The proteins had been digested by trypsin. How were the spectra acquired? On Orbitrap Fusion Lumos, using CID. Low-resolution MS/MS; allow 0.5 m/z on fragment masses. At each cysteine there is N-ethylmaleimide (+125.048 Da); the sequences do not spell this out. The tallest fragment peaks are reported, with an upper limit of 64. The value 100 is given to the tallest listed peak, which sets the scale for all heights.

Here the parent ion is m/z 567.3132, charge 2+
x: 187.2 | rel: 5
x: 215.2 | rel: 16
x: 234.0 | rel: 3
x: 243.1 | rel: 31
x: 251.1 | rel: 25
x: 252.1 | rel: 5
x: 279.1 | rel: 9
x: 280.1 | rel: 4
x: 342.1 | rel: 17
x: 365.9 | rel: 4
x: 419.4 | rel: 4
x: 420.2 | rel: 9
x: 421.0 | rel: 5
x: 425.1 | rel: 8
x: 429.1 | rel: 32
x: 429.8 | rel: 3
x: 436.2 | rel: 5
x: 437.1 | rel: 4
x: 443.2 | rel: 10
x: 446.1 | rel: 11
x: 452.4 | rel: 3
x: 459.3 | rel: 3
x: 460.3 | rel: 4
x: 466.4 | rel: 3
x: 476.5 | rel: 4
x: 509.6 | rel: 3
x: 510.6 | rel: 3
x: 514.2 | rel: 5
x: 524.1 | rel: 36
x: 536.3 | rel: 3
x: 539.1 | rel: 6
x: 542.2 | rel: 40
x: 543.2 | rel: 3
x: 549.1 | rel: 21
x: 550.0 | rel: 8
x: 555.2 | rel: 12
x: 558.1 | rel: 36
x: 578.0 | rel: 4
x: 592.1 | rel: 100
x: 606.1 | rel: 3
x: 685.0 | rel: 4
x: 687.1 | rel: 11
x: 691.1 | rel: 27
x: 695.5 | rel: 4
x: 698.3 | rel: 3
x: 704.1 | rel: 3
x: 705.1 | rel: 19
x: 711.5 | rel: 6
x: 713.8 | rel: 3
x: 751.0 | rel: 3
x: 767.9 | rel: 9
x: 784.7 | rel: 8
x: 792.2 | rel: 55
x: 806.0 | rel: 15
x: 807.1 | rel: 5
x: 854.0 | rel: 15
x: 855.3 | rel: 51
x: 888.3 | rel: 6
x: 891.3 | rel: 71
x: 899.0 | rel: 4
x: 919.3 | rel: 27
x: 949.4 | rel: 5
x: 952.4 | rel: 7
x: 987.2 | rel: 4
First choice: VQNSYITIPV 85%; other 15%
Monoisotopic mass: 1132.6128 Da
Precursor error: -0.9 ppm
Bonds covered: 4 of 9
Measured neutral mass: 1132.612 Da
Cleavage: one end was not made by the enzyme
Order taken from the database: V1-N3, S4-Y5, I6-T7, P9-V10
Fragment ions:
215.2 y(2)+
342.1 b(3)+
429.1 y(4)+ or b(4)+
542.2 y(5)+
543.2 y(5)+ iso1
558.1 p-H2O++
592.1 b(5)+
687.1 b(6)-H2O+
705.1 b(6)+ or y(6)+
792.2 y(7)+
806.0 b(7)+
807.1 b(7)+ iso1
888.3 y(8)-H2O+
919.3 b(8)+